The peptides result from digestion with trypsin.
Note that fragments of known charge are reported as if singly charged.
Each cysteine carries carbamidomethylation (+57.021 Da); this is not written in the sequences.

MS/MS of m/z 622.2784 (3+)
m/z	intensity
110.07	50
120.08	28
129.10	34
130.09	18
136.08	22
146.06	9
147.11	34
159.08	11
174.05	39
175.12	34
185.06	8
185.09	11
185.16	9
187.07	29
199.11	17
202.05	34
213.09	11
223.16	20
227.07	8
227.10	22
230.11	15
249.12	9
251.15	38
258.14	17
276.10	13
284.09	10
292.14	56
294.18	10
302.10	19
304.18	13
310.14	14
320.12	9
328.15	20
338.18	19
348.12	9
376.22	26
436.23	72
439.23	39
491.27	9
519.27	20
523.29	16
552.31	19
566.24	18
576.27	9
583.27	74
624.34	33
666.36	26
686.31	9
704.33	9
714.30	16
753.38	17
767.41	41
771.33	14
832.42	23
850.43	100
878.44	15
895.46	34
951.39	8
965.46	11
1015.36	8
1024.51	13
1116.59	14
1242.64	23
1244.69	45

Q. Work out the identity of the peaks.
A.
147.11 y1 +K
376.22 y3 +TQ
523.29 y4 +F
624.34 y5 +T
753.38 y6 +E
850.43 y7 +P
965.46 y8 +D
576.27 y10²⁺ +GE
251.15 b2 +HL
436.23 b4 +AN
583.27 b5 +M[+15.9949]
292.14 b5²⁺
714.30 b6 +M
771.33 b7 +G
129.10 y1-H2O
130.09 y1-NH3
258.14 y2-NH3
832.42 y7-H2O
304.18 b3-H2O
519.27 b5-CH4SO
566.24 b5-NH3
951.39 b9-CH4SO
223.16 a2
686.31 a6
159.08 int(GE-CO)
185.09 int(DP-CO)
187.07 int(GE)
199.11 int(PE-CO)
213.09 int(DP)
227.10 int(PE)
230.11 int(TQ)
249.12 int(TF)
284.09 int(GED-H2O)
302.10 int(GED)
310.14 int(PET-H2O)
328.15 int(PET)
704.33 int(PETFTQ)
110.07 imm H
120.08 imm F

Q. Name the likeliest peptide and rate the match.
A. HLANM[+15.9949]MGEDPETFTQK
Probability correct: 99%
Not ruled out: none found

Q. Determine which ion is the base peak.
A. You are looking at y7 at m/z 850.43, which corresponds to the last 7 residues (PETFTQK), charge 1+.

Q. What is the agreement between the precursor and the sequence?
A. Calc. m/z 622.2783, error +0.1 ppm.

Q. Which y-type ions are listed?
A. y1, y3, y4, y5, y6, y7, y8 and y10.

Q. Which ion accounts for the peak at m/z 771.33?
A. Ion b7 is the peak at m/z 771.33: the first 7 residues (HLANMMG), charge 1+.